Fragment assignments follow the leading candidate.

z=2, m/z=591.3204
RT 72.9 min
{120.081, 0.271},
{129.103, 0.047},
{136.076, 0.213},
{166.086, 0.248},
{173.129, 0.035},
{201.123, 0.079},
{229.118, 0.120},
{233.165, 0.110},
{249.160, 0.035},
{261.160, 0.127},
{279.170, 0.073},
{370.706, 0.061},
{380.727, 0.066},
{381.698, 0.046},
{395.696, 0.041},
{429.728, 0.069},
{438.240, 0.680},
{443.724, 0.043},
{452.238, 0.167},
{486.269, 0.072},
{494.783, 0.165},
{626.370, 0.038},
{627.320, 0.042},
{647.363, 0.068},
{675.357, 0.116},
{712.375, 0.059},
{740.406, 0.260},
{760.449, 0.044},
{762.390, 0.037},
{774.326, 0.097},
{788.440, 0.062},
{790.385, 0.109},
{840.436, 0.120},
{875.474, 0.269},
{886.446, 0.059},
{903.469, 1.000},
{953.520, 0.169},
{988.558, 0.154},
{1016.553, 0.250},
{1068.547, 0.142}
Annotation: 166.086 y1, 279.170 y2, 712.375 y5, 840.436 y6, 953.520 y7, 1068.547 y8, 229.118 b2, 740.406 b6, 370.706 b6 2+, 903.469 b7, 452.238 b7 2+, 1016.553 b8, 261.160 y2-H2O, 886.446 b7-NH3, 443.724 b7-NH3 2+, 201.123 a2, 875.474 a7, 988.558 a8, 120.081 immonium F, 136.076 immonium Y
Match: LDLQRNYIF
Conf.: high
Modified residues: none
Chemical formula: C55H84N14O15
Theoretical neutral mass: 1180.6241 Da
Precursor mass error: +1.9 ppm
Share of listed intensity explained: 66%
Source protein: Transforming growth factor beta activator LRRC33 (NRROS, Q86YC3)
Location: 186-194
Taxon: Homo sapiens
Observed mass: 1180.626 Da
Residues the ladder does not order: R5-N6

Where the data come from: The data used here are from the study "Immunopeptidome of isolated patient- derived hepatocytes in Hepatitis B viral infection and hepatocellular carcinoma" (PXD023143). Organism: Homo sapiens. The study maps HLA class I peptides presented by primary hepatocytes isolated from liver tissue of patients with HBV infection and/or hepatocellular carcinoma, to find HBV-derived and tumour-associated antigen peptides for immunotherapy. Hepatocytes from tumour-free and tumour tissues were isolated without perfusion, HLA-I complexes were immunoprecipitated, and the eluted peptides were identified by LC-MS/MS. Recorded for this sample: extract: HLA-I bound peptides (immunoprecipitation). The peptides under study were measured in the absence of a protease digestion step. Note that the data were acquired on Orbitrap Fusion Lumos with HCD fragmentation.